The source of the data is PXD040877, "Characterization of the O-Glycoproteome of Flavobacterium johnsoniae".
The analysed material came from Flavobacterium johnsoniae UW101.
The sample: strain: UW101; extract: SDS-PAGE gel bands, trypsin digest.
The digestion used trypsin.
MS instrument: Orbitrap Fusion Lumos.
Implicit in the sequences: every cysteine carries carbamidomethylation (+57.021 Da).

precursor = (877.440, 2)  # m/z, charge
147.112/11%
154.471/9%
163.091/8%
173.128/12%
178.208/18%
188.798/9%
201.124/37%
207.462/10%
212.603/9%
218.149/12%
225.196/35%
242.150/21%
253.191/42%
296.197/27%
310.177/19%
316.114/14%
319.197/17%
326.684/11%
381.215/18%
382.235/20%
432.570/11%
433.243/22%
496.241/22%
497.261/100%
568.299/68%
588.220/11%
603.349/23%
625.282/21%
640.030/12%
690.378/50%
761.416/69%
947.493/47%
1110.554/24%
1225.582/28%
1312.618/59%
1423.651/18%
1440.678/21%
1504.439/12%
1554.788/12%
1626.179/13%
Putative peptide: VTIQSDYWASGLNTAK, confident, 99%
Mods: none
Molecular formula: C78H120N20O26
Monoisotopic mass: 1752.8683 Da
Explained intensity: 52%
Bond coverage: 13 of 15
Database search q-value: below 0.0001
From protein: VWFA domain-containing protein (Fjoh_2058, A5FI82)
Location: 95-110
Organism: Flavobacterium johnsoniae
Measured neutral mass: 1752.865 Da
Order not shown by the fragments: V1-T2, G11-L12
Annotated peaks: 147.112 y1+, 218.149 y2+, 319.197 y3+, 433.243 y4+, 603.349 y6+, 690.378 y7+, 761.416 y8+, 381.215 y8++, 947.493 y9+, 1110.554 y10+, 1225.582 y11+, 1312.618 y12+, 1440.678 y13+, 201.124 b2+, 1423.651 y13-NH3+, 296.197 b3-H2O+, 173.128 a2+, 242.150 int IQ